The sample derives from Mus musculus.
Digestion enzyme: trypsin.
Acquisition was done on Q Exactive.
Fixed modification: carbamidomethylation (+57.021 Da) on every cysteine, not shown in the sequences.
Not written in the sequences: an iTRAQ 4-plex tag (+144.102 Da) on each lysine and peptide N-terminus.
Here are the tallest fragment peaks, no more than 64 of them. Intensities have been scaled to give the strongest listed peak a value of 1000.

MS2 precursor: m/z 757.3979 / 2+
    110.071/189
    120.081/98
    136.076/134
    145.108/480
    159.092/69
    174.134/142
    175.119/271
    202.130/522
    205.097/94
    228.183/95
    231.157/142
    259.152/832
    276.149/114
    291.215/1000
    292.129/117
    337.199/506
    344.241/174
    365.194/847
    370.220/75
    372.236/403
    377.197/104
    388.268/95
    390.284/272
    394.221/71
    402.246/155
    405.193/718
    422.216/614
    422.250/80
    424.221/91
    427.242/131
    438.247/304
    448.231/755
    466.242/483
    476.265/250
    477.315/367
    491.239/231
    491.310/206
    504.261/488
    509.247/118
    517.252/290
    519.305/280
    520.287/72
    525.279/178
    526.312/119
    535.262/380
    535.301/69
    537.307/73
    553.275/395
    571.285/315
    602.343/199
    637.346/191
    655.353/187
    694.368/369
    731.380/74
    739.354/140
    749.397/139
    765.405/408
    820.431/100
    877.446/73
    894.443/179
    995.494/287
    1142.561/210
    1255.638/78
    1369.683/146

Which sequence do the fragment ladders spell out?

The precursor, m/z 757.3979 with charge state 2+, has neutral mass 1512.781 Da.

The y ions, taken from the C-terminus, build up from water plus a proton (19.018):
y1 291.215: +272.197 = K(+144.10)
y2 390.284: +99.069 = V
y3 477.315: +87.031 = S
y4 637.346: +160.031 = C(+57.02)
y5 694.368: +57.022 = G
y6 765.405: +71.037 = A
y7 894.443: +129.038 = E
y8 995.494: +101.051 = T
y9 1142.561: +147.067 = F
y10 1255.638: +113.077 = L/I
What is left from the last y ion to MH+: 258.15 = N with the terminal +144.10

b series, reading in from the N-terminus, initial value a proton (1.007):
b1 259.152: +258.145 = N with the terminal +144.10
b2 372.236: +113.084 = L/I
b3 519.305: +147.069 = F
b5 749.397: +230.092 = a gap consistent with E + T, or M + V
b6 820.431: +71.034 = A
b7 877.446: +57.015 = G

NLFTEAGCSVK, calculated mass 1512.785 Da, is the peptide that was matched. Note that the steps do not separate L from I.

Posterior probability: 0.99
Peak annotations:
ion	m/z
y1	291.22
y2	390.28
y3	477.32
y4	637.35
y5	694.37
y6	765.41
y7	894.44
y8	995.49
y9	1142.56
y10	1255.64
b1	259.15
b2	372.24
b3	519.31
b5	749.40
b6	820.43
b7	877.45
b4-H2O	602.34
b5-H2O	731.38
a1	231.16
a2	344.24
a3	491.31
Imm-F	120.08
cleaved tag	145.11